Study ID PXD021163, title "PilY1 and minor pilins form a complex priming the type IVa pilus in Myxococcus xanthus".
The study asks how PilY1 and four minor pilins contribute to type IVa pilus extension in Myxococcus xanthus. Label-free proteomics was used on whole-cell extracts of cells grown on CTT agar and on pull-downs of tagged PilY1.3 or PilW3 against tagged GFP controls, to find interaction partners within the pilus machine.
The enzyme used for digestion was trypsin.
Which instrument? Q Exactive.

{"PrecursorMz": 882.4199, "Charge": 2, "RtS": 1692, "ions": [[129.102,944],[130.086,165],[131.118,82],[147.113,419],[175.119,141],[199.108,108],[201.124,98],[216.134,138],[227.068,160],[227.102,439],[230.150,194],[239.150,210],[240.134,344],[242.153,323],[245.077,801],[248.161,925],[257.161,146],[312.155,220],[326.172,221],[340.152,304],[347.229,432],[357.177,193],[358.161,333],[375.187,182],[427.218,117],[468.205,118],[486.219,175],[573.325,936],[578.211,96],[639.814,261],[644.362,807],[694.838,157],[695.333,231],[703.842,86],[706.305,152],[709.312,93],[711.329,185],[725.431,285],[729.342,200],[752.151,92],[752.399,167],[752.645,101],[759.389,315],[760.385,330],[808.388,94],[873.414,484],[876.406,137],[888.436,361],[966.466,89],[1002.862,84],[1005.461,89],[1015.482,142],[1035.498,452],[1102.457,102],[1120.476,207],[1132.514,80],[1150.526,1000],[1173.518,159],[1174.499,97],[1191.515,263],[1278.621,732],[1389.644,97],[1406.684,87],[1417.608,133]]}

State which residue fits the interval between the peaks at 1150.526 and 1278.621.
It works out to 128.095, which fits lysine (K) (residue mass 128.095).

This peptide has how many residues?
The peptide has 15 residues.

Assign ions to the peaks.
147.113 y1 +K, 248.161 y2 +T, 347.229 y3 +V, 573.325 y5 +PE, 644.362 y6 +A, 759.389 y7 +D, 888.436 y8 +E, 1035.498 y9 +F, 1150.526 y10 +D, 1278.621 y11 +K, 639.814 y11++, 1406.684 y12 +Q, 703.842 y12++, 760.385 y13++ +L, 245.077 b2 +ED, 358.161 b3 +L, 486.219 b4 +Q, 729.342 b6 +KD, 876.406 b7 +F, 1005.461 b8 +E, 1120.476 b9 +D, 1191.515 b10 +A, 1417.608 b12 +PE, 709.312 b12++, 129.102 y1-H2O, 130.086 y1-NH3, 230.150 y2-H2O, 1132.514 y10-H2O, 1389.644 y12-NH3, 694.838 y12-H2O++, 695.333 y12-NH3++, 227.068 b2-H2O, 340.152 b3-H2O, 468.205 b4-H2O, 711.329 b6-H2O, 1174.499 b10-NH3, 873.414 prec-H2O++, 199.108 internal PE-CO, 201.124 internal VT, 227.102 internal PE, 257.161 internal QK, 326.172 internal PEV, 357.177 internal DLQ, 427.218 internal PEVT

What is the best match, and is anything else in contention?
EDLQKDFEDAPEVTK (0.99)

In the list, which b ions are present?
b2, b3, b4, b6, b7, b8, b9, b10 and b12.

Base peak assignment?
m/z 1150.526 corresponds to y10, i.e. the last 10 residues (DFEDAPEVTK), charge 1+.

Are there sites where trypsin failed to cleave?
1, located after K5.